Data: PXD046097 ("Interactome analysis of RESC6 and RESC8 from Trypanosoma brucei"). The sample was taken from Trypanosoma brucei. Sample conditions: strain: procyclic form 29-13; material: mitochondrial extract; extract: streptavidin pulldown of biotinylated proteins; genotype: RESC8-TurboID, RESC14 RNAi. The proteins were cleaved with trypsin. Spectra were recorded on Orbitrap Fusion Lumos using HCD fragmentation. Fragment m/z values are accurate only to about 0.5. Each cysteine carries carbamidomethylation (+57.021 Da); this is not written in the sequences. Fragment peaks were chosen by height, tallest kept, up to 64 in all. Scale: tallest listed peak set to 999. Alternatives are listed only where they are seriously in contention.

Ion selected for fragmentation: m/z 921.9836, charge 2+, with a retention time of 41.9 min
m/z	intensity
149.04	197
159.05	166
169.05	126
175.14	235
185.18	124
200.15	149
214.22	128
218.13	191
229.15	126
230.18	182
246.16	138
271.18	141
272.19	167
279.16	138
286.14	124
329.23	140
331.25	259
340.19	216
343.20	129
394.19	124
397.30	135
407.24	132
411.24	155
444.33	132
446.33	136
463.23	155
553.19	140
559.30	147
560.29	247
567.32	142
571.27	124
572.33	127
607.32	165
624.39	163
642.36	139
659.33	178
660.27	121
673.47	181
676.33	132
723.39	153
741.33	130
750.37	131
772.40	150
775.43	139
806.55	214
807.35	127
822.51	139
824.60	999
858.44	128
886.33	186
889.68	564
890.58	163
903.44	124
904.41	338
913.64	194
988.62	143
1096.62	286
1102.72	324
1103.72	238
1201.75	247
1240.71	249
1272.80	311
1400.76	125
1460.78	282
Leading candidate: SSGPGGQAVNVSETQIIAK (0.99)
Precursor error: +2.4 ppm
Bond coverage: 14 of 18
Protein's organism: Trypanosoma brucei
Neutral mass: 1841.953 Da
Ion assignments:
- 175.14: b2
- 200.15: y2-H2O
- 214.22: b3-H2O
- 218.13: y2
- 329.23: b4
- 331.25: y3
- 444.33: y4
- 571.27: b7
- 572.33: y5
- 624.39: b8-H2O
- 642.36: b8
- 673.47: y6
- 723.39: b9-H2O
- 741.33: b9
- 806.55: y16++
- 889.68: y8
- 890.58: y8 isotope
- 988.62: y9
- 1102.72: y10
- 1103.72: y10 isotope
- 1201.75: y11
- 1272.80: y12
- 1400.76: y13